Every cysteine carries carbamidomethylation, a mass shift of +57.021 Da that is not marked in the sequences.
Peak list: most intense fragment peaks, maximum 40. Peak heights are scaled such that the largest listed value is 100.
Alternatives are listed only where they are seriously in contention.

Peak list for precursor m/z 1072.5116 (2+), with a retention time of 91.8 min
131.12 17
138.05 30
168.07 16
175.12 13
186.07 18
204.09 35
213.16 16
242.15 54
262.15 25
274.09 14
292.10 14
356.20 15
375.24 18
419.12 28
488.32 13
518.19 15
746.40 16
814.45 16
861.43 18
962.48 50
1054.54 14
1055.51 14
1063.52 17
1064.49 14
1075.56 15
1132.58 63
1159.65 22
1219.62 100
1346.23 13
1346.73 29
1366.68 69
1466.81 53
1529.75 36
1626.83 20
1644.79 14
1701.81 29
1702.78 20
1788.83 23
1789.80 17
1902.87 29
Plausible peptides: {"IQNSGDYFSGLTDEELLSR": 0.75, "IQNSGDYFSGITDEELLSR": 0.20}
Precursor neutral mass: 2143.009 Da
Fragment ions for the first candidate: y11+ = 1219.62, y12+ = 1366.68, y10+ = 1132.58, b2+ = 242.15, y8+ = 962.48, y13+ = 1529.75, y17+ = 1902.87, y2+ = 262.15, y16+ = 1788.83, y7+ = 861.43, y3+ = 375.24, y6+ = 746.40, y9+ = 1075.56, b3+ = 356.20, y14+ = 1644.79, y1+ = 175.12, y4+ = 488.32

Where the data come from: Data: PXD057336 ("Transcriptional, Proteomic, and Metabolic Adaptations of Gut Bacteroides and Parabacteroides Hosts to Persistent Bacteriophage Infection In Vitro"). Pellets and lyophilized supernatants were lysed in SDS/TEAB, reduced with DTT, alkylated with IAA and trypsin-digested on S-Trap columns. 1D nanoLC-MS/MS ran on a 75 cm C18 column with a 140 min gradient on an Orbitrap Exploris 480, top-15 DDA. The peptides result from digestion with trypsin. Instrument: Orbitrap Exploris 480 (fragmentation by HCD).